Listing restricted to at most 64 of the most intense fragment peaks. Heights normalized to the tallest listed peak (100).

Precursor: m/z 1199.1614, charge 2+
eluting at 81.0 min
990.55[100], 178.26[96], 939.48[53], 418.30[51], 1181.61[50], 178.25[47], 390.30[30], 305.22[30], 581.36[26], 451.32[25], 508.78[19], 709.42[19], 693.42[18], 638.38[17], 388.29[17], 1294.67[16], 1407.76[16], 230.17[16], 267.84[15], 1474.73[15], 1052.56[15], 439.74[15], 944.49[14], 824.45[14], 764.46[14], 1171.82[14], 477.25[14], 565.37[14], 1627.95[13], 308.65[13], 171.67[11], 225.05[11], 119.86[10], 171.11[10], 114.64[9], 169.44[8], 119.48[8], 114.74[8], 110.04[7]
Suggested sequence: (tmtpro)-IYGADDIELLPEAQNK(tmtpro) (near certain, 99%)
Mods: a TMTpro tag on the N-terminus and a TMTpro tag on K16 | Molecular formula: C95[13C]14H175N21[15N]4O34 | Mass error: -0.1 ppm | Order not fixed by the main ion series: P11-E12
Identified fragments: y1 +K(tmtpro) = 451.32; y2 +N = 565.37; y3 +Q = 693.42; y4 +A = 764.46; y6 +PE = 990.55; b1 +(tmtpro)-I = 418.30; b2 +Y = 581.36; b3 +G = 638.38; b4 +A = 709.42; b5 +D = 824.45; b6 +D = 939.48; b7 +I = 1052.56; b8 +E = 1181.61; b9 +L = 1294.67; b10 +L = 1407.76; a1 = 390.30; intact tag = 305.22

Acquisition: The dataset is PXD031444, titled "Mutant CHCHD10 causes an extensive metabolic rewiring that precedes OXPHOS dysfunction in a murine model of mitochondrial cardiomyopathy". The origin of the sample is Mus musculus. Conditions of this sample: material: heart. For digestion, trypsin was used. Mass spectrometer Orbitrap Fusion Lumos, fragmentation HCD.